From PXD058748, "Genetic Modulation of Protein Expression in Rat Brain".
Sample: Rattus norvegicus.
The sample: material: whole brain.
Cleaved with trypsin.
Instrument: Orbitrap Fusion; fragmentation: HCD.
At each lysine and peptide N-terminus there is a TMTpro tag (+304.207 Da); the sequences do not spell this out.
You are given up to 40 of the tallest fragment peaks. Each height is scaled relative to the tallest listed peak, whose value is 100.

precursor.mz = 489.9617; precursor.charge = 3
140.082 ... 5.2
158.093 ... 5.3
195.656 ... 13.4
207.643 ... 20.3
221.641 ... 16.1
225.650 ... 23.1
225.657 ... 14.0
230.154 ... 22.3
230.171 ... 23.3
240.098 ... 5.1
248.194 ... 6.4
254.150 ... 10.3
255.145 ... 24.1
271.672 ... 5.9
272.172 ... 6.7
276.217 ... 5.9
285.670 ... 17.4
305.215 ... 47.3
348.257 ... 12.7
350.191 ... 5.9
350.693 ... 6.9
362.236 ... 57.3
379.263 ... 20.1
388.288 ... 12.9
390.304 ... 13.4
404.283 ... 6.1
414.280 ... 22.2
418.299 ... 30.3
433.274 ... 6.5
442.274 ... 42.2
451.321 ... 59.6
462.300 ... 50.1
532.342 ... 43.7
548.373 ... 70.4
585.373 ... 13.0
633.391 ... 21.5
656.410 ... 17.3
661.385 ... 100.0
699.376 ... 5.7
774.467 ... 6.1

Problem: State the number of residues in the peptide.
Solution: Number of residues: 10.

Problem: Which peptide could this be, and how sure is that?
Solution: HQELASLLPR
Certainty: confident, 98%

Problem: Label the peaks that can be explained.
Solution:
m/z 158.093: y1-NH3
m/z 221.641: b1^2
m/z 255.145: y2-NH3
m/z 272.172: y2
m/z 285.670: b2^2
m/z 305.215: intact tag
m/z 350.191: b3^2
m/z 414.280: a1
m/z 442.274: b1
m/z 585.373: y5
m/z 656.410: y6
m/z 699.376: b3